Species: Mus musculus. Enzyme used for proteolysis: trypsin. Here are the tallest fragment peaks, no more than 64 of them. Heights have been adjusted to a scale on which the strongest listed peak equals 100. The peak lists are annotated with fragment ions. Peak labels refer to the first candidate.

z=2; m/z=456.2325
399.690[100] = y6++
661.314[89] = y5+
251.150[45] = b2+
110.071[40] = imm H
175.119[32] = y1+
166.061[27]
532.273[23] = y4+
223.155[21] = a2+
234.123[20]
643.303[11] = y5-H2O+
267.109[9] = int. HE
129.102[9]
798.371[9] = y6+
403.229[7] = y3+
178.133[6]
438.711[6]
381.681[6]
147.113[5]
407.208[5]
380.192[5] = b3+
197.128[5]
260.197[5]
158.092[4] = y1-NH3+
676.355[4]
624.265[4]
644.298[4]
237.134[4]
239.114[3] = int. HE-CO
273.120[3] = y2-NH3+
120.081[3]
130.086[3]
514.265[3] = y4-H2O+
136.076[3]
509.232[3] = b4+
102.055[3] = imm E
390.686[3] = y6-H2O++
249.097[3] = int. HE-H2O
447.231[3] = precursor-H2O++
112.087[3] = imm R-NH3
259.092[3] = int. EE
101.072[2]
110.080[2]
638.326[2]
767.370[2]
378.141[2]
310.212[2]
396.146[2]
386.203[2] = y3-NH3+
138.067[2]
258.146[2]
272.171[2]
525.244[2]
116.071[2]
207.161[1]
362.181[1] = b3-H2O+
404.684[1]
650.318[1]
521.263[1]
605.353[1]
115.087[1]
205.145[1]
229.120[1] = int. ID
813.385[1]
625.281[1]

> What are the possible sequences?
- LHEEIDR (0.99)

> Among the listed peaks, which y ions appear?
y1, y3, y4, y5 and y6.

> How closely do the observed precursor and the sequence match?
Error in ppm: -0.4 (calculated m/z 456.2327).